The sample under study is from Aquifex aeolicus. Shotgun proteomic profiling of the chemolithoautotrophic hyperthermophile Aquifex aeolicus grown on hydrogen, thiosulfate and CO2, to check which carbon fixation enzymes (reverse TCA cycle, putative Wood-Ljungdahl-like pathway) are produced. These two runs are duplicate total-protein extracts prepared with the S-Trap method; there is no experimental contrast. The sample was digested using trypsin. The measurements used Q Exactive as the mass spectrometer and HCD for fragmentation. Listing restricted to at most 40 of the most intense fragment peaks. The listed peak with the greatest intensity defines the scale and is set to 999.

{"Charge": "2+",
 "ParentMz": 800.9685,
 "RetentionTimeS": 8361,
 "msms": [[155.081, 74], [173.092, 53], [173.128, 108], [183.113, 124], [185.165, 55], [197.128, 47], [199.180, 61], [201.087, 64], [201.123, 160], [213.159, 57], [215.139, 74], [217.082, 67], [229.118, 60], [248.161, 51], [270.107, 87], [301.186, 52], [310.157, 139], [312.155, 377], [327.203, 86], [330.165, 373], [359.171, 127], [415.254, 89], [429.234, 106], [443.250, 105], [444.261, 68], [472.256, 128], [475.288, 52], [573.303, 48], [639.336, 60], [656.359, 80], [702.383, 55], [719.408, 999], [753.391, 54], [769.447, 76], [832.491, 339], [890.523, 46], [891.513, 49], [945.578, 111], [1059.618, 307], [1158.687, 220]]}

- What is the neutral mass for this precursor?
  1599.922 Da, where the mass equals 2 times (m/z − 1.00728).

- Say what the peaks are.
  {"y2 +TK": 248.161, "y4 +NI": 475.288, "y6 +PF": 719.408, "y7 +I": 832.491, "y8 +L": 945.578, "y9 +N": 1059.618, "y10 +V": 1158.687, "b2 +IS": 201.123, "b3 +E": 330.165, "b4 +I": 443.250, "b6 +VN": 656.359, "b7 +L": 769.447, "y6-17": 702.383, "b2-18": 183.113, "b3-18": 312.155, "b6-17": 639.336, "a2": 173.128, "a4": 415.254, "IV-28 internal": 185.165, "IT-18 internal": 197.128, "IV internal": 213.159, "IT internal": 215.139, "SE internal": 217.082, "IVN internal": 327.203, "PFN internal": 359.171, "SEIV internal": 429.234, "IPFN internal": 472.256, "PFNIT internal": 573.303}

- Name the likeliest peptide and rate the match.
  ISEIVNLIPFNITK [near certain, 99%]

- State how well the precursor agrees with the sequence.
  Expected m/z 800.9691; deviation -0.7 ppm.

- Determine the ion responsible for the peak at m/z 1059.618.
  m/z 1059.618 is labelled y9, which refers to the last 9 residues (NLIPFNITK), charge 1+.

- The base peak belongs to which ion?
  The peak at m/z 719.408 is y6: the last 6 residues (PFNITK), charge 1+.